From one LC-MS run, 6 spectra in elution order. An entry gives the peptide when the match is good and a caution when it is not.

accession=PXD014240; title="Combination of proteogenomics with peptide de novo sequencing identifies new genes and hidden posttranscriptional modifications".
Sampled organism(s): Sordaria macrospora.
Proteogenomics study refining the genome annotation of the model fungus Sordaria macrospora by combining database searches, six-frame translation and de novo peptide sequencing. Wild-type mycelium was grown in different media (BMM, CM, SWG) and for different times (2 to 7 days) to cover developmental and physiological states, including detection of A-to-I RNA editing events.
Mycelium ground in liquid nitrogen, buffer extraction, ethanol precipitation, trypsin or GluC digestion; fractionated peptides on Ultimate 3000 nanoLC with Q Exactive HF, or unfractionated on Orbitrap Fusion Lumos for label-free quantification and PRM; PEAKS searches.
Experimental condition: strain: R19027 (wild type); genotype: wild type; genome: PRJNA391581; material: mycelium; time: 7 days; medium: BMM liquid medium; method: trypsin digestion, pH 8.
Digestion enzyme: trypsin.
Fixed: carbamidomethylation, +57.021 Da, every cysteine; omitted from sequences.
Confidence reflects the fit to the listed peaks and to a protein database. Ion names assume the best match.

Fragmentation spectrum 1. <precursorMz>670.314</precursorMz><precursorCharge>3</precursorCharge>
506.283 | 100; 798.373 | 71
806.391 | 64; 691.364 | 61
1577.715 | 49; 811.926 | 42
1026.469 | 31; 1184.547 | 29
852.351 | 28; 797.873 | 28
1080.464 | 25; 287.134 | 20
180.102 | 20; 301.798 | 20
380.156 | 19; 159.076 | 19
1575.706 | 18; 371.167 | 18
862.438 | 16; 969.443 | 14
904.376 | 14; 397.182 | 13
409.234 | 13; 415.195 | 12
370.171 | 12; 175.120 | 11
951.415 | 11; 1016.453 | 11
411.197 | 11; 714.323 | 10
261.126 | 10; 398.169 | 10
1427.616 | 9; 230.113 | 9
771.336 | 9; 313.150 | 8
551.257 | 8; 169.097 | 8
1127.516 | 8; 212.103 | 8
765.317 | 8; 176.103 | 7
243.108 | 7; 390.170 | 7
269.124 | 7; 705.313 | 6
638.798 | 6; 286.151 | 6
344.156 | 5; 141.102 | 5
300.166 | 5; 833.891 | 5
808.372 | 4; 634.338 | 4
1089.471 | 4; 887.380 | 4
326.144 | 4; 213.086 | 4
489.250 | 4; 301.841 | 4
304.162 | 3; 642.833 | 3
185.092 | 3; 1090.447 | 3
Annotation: [(141.102, "AP-CO internal"), (159.076, "b2"), (169.097, "AP internal"), (175.120, "y1"), (243.108, "GQG internal"), (269.124, "b3-H2O"), (287.134, "b3"), (326.144, "b4-H2O"), (344.156, "b4"), (397.182, "b5-H2O"), (398.169, "b5-NH3"), (409.234, "y3"), (411.197, "PAGGQ internal"), (415.195, "b5"), (489.250, "y4-NH3"), (506.283, "y4"), (634.338, "y5"), (691.364, "y6"), (705.313, "y14-NH3 2+"), (797.873, "y16 2+"), (806.391, "y7"), (808.372, "b10-NH3"), (969.443, "y8"), (1026.469, "y9"), (1127.516, "y10"), (1184.547, "y11"), (1577.715, "y16-NH3")]
Leading candidate: TGQGAPAGGQGTGYN(deam)GQPPHR
Estimated probability: 99%
Explained intensity: 54%
Source protein: RRM domain-containing protein (SMACR_08294, A0A8S8ZQ09)

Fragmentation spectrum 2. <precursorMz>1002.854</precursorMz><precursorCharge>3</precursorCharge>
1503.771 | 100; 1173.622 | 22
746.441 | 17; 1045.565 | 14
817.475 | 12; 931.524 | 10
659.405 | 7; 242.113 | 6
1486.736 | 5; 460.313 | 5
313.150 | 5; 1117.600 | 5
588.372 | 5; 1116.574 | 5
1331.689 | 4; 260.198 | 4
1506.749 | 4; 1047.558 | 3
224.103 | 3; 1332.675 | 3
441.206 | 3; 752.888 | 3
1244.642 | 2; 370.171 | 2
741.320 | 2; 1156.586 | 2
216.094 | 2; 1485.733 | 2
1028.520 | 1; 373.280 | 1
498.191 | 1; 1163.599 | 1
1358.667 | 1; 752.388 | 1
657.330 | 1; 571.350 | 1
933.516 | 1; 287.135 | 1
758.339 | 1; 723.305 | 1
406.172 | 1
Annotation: [(752.888, "b13 2+"), (1332.675, "y24 2+"), (1485.733, "y14-NH3"), (1486.736, "b13-H2O"), (1503.771, "precursor 2+")]
Leading candidate: LQTFLEDVMEKGIVVDGTLAQDETQVK
Estimated probability: 30%

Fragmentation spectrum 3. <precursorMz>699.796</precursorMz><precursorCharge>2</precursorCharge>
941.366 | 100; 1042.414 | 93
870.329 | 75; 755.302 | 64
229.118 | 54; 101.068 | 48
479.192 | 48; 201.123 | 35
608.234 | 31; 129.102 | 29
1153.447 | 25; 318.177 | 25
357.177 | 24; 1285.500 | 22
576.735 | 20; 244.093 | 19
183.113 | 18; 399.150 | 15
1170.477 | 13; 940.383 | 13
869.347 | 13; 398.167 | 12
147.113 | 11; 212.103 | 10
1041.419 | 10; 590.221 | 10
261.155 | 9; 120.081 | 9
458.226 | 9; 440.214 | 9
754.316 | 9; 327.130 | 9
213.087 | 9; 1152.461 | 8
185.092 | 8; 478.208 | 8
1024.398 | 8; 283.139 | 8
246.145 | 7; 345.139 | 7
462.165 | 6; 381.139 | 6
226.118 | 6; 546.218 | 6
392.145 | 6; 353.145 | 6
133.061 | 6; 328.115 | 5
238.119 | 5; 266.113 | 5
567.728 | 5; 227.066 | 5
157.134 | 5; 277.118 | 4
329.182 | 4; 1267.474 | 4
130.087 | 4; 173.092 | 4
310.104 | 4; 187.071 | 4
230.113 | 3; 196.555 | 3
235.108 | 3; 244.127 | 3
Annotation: [(120.081, "imm. F"), (129.102, "y1-H2O"), (130.087, "y1-NH3"), (147.113, "y1"), (173.092, "TA internal"), (187.071, "AD internal"), (201.123, "a2"), (212.103, "QT-H2O internal"), (229.118, "b2"), (230.113, "QT internal"), (244.093, "DQ internal"), (244.127, "y2-H2O"), (277.118, "FE internal"), (327.130, "DQT-H2O internal"), (329.182, "a3"), (345.139, "DQT internal"), (357.177, "b3"), (392.145, "DFE internal"), (440.214, "b4-H2O"), (458.226, "b4"), (462.165, "y4-NH3"), (479.192, "y4"), (576.735, "y10-H2O 2+"), (590.221, "y5-H2O"), (608.234, "y5"), (755.302, "y6"), (870.329, "y7"), (941.366, "y8"), (1024.398, "y9-H2O"), (1042.414, "y9"), (1152.461, "y10-H2O"), (1153.447, "y10-NH3"), (1170.477, "y10"), (1285.500, "y11")]
Leading candidate: LDQTADFECGN(deam)K
Estimated probability: 80%

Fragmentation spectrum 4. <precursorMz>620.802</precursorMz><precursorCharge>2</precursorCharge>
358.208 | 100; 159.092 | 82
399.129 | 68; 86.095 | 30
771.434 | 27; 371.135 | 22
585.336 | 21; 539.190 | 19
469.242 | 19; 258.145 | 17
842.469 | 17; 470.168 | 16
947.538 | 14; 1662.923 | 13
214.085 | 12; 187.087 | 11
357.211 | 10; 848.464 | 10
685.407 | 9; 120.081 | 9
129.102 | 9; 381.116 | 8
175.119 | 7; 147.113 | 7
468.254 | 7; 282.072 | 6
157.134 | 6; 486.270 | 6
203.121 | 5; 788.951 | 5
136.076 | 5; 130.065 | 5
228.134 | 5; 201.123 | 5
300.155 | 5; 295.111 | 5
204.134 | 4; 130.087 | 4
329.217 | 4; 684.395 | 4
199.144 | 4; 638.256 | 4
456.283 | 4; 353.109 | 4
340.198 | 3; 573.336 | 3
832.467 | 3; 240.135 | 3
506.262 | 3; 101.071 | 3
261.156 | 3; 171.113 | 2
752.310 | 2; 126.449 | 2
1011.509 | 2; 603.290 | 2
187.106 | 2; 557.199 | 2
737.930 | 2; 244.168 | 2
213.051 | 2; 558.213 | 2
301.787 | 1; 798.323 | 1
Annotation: [(101.071, "imm. Q"), (129.102, "y1-H2O"), (130.087, "y1-NH3"), (147.113, "y1"), (159.092, "imm. W"), (187.106, "y2-NH3"), (199.144, "VV internal"), (204.134, "y2"), (213.051, "b2"), (228.134, "VQ internal"), (240.135, "ASV-H2O internal"), (258.145, "ASV internal"), (261.156, "y3"), (340.198, "y4-H2O"), (357.211, "ASVV internal"), (358.208, "y4"), (371.135, "a3"), (381.116, "b3-H2O"), (399.129, "b3"), (469.242, "y5-NH3"), (470.168, "b4"), (486.270, "y5"), (506.262, "y10-NH3 2+"), (539.190, "b5-H2O"), (557.199, "b5"), (585.336, "y6"), (638.256, "b6-H2O"), (771.434, "y8"), (842.469, "y9")]
Leading candidate: DN(-nh3)WASVVQPGGK
Estimated probability: 65%

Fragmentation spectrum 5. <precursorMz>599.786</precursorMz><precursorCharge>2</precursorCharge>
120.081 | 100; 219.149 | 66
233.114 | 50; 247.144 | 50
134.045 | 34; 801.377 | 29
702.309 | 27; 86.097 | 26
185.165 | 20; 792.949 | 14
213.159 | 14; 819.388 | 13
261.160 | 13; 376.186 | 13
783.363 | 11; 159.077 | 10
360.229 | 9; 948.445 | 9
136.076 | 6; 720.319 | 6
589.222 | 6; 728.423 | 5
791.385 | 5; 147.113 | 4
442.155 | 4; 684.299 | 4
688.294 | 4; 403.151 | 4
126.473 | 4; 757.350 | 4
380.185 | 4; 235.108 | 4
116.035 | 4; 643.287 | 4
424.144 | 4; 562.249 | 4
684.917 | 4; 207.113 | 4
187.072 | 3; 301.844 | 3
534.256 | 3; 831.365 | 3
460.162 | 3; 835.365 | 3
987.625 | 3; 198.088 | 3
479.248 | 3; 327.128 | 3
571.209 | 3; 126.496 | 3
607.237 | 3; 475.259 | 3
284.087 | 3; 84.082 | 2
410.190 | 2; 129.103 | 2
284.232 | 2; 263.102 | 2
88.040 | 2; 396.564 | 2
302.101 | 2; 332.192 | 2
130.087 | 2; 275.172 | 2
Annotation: [(86.097, "imm. L/I"), (88.040, "imm. D"), (116.035, "y1-H2O"), (120.081, "imm. F"), (134.045, "y1"), (159.077, "b2"), (185.165, "LV-CO internal"), (187.072, "GE internal"), (198.088, "b3-H2O"), (213.159, "LV internal"), (219.149, "VF-CO internal"), (233.114, "y2"), (235.108, "DF-CO internal"), (247.144, "VF internal"), (261.160, "FL internal"), (263.102, "DF internal"), (284.087, "GED-H2O internal"), (302.101, "GED internal"), (327.128, "b4-H2O"), (360.229, "FLV internal"), (376.186, "DFL internal"), (380.185, "y3"), (442.155, "b5-H2O"), (460.162, "b5"), (475.259, "DFLV internal"), (479.248, "y4"), (589.222, "b6-H2O"), (607.237, "b6"), (702.309, "b7-H2O"), (720.319, "b7"), (801.377, "b8-H2O"), (819.388, "b8"), (948.445, "b9-H2O")]
Leading candidate: GTGEDFLVFVD
Estimated probability: 99%
Explained intensity: 81%
Source protein: Ribosome maturation protein SDO1/SBDS N-terminal domain-containing protein (SMACR_04847, A5AC82)
Peptide ends: one end was not made by the enzyme

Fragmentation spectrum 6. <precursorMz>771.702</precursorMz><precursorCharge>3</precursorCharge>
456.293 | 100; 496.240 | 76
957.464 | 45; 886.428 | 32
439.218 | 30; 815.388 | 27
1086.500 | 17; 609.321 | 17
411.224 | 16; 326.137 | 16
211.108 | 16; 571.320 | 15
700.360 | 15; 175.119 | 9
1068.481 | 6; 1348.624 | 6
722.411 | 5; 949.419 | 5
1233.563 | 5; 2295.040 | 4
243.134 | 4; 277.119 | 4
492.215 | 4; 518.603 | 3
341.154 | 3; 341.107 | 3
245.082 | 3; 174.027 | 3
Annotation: [(175.119, "y1"), (211.108, "b2"), (243.134, "IE internal"), (277.119, "FE internal"), (326.137, "b3"), (411.224, "a4"), (439.218, "b4"), (456.293, "y4"), (496.240, "b5"), (571.320, "y5"), (609.321, "b6"), (700.360, "y6"), (722.411, "b7"), (815.388, "y7"), (886.428, "y8"), (957.464, "y9"), (1068.481, "y10-H2O"), (1086.500, "y10"), (1233.563, "y11")]
Leading candidate: LN(-nh3)DLGLIENDFEAADEDPALR
Estimated probability: 75%